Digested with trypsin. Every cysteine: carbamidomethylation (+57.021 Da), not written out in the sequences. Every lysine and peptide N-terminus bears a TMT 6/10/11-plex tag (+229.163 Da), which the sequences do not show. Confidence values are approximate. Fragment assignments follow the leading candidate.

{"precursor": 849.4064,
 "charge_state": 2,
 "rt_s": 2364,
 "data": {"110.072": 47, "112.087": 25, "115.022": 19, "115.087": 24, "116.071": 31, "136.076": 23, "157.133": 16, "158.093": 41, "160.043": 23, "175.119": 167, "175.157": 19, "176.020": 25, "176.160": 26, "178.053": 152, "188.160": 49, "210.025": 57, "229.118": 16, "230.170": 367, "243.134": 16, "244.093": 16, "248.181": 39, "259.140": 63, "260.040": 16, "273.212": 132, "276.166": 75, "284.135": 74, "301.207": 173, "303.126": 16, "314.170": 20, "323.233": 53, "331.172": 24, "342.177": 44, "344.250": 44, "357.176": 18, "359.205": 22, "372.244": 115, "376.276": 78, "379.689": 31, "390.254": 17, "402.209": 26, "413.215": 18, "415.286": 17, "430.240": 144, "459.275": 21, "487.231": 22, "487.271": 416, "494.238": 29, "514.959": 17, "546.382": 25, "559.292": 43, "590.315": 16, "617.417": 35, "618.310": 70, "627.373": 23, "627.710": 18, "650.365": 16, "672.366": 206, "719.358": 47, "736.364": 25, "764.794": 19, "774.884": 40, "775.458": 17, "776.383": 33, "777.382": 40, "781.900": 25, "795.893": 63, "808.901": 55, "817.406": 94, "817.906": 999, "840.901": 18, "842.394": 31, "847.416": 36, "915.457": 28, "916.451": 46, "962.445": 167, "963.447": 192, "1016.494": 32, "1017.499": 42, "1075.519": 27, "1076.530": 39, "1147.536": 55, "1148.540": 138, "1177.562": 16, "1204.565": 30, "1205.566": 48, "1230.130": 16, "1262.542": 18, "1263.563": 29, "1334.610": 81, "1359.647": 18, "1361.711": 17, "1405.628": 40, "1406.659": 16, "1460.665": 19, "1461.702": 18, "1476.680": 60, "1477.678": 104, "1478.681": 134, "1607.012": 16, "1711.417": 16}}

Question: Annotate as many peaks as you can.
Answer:
487.27	b3
230.17	tag ion
672.37	y6-CH4SO
963.45	b8 iso1
301.21	b1
175.12	y1
962.45	b8
430.24	y4-CH4SO
273.21	a1
372.24	b2
817.41	parent-CH4SO^2+
276.17	y2
618.31	b4
259.14	y2-NH3
1147.54	y11-CH4SO
719.36	b5
344.25	a2
158.09	y1-NH3
847.42	b7
776.38	b6
1016.49	y10-CH4SO
1204.57	b10
494.24	y4
915.46	y9-CH4SO
1075.52	b9
112.09	immonium R-NH3
736.36	y6
359.21	y3-CH4SO
459.28	a3
314.17	int(IEA)
357.18	int(GADI)
244.09	int(GAD)
590.32	a4

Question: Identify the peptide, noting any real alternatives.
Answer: AADMTGADIEAM(ox)TR, probability 99%

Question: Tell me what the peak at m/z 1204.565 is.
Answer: What appears at m/z 1204.565 is b10, namely the first 10 residues (AADMTGADIE), charge 1+.

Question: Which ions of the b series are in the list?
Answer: b1, b2, b3, b4, b5, b6, b7, b8, b9 and b10.

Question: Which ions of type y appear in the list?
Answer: y1, y2, y4 and y6.

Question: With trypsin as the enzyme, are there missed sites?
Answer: It has none.